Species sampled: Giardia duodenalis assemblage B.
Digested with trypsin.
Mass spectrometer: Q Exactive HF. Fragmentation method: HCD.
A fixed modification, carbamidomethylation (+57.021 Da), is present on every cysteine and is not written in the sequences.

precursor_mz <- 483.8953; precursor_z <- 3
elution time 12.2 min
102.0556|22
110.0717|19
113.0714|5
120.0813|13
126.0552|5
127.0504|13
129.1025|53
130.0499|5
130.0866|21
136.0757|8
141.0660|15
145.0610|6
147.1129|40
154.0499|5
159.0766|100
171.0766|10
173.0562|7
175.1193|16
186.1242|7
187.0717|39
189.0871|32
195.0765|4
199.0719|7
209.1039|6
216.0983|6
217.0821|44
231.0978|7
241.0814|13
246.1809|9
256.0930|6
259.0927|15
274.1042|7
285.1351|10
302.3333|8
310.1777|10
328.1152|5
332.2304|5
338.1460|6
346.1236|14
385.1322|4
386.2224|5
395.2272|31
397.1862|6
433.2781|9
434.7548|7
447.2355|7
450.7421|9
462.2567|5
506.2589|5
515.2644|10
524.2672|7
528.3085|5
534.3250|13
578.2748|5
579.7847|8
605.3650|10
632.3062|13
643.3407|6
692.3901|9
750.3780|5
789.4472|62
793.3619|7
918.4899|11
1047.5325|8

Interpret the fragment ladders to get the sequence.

The precursor sits at m/z 483.8953 with charge 3+, so the neutral mass is 1448.664 Da.

The y series is read from the C-terminus and starts from water plus a proton (19.018):
y1 147.1129: +128.0951 = K
y3 332.2304: +185.1175 = a gap that fits G + K (order open)
y4 433.2781: +101.0477 = T
y5 534.3250: +101.0469 = T
y6 605.3650: +71.0400 = A
y7 692.3901: +87.0251 = S
y8 789.4472: +97.0571 = P
y9 918.4899: +129.0427 = E
y10 1047.5325: +129.0426 = E
Remainder from the last y ion to MH+: 402.14 = an unread stretch

Series: b; read from: N-terminus; start: a proton (1.007):
b? 187.0717: +186.0644 = a gap that fits W, or A + D, or E + G (order open)
b? 274.1042: +87.0325 = S

Given the precursor mass, the b ion at 274.1042 and the y ion at 1047.5325 break bonds that are 129.04 apart: E

Partial sequence: <186.0644>SEEEPSATT<185.1175>K.

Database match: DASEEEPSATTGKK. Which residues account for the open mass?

- DA: calculated 186.064, observed 186.0644
- GK: calculated 185.116, observed 185.1175
Calculated mass 1448.663 Da; observed 1448.664 Da.

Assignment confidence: 99%
Explained peaks:
147.1129: y1
332.2304: y3
433.2781: y4
534.3250: y5
605.3650: y6
692.3901: y7
789.4472: y8
395.2272: y8 2+
918.4899: y9
1047.5325: y10
524.2672: y10 2+
632.3062: y12 2+
187.0717: b2
274.1042: b3
129.1025: y1-H2O
130.0866: y1-NH3
386.2224: y8-H2O 2+
450.7421: y9-H2O 2+
515.2644: y10-H2O 2+
579.7847: y11-H2O 2+
256.0930: b3-H2O
385.1322: b4-H2O
159.0766: a2
186.1242: internal GK
189.0871: internal SE-CO
199.0719: internal SE-H2O
217.0821: internal SE
231.0978: internal EE-CO
241.0814: internal EE-H2O
259.0927: internal EE
328.1152: internal SEE-H2O
346.1236: internal SEE
102.0556: Imm-E